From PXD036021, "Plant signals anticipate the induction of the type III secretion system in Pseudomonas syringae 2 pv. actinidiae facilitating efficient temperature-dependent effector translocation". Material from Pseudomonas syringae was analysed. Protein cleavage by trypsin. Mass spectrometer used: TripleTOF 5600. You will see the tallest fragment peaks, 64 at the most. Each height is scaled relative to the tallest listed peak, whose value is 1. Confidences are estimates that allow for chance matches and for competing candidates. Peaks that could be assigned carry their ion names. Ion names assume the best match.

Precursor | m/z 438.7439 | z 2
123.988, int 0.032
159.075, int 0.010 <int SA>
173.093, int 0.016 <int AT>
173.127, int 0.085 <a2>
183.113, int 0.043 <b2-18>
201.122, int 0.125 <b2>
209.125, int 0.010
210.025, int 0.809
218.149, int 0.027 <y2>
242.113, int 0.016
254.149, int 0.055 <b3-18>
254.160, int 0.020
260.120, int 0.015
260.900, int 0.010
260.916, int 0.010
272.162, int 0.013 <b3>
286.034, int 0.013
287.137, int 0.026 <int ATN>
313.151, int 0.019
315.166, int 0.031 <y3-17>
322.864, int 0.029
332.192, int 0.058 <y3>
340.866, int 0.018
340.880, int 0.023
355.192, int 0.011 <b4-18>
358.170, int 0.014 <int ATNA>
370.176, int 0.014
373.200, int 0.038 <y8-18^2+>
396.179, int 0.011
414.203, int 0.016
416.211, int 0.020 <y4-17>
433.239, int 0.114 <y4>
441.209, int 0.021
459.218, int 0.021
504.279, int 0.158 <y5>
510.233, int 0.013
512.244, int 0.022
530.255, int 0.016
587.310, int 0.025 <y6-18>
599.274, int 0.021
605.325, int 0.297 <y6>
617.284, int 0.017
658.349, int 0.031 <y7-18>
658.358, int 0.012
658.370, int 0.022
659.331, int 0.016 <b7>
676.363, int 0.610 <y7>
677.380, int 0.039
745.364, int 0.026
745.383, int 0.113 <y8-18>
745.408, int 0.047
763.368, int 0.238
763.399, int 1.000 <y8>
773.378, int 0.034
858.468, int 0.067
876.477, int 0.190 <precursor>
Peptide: ISATATNAK [99%]
Elemental formula: C36H65N11O14; Monoisotopic mass: 875.4712 Da; Precursor error: +2.3 ppm; Intensity explained: 65%; Bond coverage: 7 of 8; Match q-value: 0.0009; Taxon: Pseudomonas syringae; Residues whose order the peaks leave open: A8-K9